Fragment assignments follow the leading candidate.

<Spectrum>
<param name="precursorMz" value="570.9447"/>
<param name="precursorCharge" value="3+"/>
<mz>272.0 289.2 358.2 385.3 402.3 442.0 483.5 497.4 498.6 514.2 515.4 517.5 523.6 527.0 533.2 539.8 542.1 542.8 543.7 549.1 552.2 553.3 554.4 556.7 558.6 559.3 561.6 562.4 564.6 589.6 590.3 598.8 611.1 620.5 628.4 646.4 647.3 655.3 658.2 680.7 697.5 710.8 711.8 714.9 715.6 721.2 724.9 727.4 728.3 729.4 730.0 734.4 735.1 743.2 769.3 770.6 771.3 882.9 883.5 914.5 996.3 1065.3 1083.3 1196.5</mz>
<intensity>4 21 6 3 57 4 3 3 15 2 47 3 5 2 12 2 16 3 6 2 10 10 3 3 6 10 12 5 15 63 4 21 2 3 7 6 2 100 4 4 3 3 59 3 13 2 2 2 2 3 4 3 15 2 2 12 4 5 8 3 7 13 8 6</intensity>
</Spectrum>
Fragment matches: -
Peptide: no confident match
Precursor neutral mass: 1709.812 Da

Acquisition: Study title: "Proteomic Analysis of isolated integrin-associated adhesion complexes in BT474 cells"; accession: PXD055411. Sample source (organism): Homo sapiens. Recorded for this sample: strain: BT474; material: isolated integrin-associated adhesion complexes. Measurements were performed with LTQ FT as the instrument. The fragment scans are low resolution (about ±0.5 m/z).